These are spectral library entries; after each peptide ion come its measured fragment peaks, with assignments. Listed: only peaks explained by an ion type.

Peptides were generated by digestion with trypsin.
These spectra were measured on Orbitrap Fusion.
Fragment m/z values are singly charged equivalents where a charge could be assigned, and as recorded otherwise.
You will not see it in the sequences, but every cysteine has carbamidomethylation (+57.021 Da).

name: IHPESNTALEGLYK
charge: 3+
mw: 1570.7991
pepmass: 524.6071
102.055		192 immonium E
110.071		632 immonium H
129.102		801 y1-H2O
130.087		256 y1-NH3
136.076		753 immonium Y
147.113		365 y1
251.150		999 b2
310.176		639 y2
480.280		542 y4
609.323		382 y5
678.316		191 b6
722.406		796 y6
793.444		258 y7
Confidence: 99%

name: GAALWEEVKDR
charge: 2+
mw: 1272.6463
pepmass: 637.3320
101.071		154 a2
129.066		205 b2
159.091		124 immonium W
175.120		273 y1
200.103		730 b3
285.194		126 a4
290.146		62 y2
313.188		127 b4
418.241		64 y3
517.310		115 y4
646.350		241 y5
775.391		588 y6
961.474		999 y7
1074.553		151 y8
Confidence: 99%

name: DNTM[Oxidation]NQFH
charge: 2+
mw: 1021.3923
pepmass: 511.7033
110.072		999 immonium H
156.077		670 y1
230.079		139 b2
303.149		312 y2
545.253		184 y4
Confidence: 98%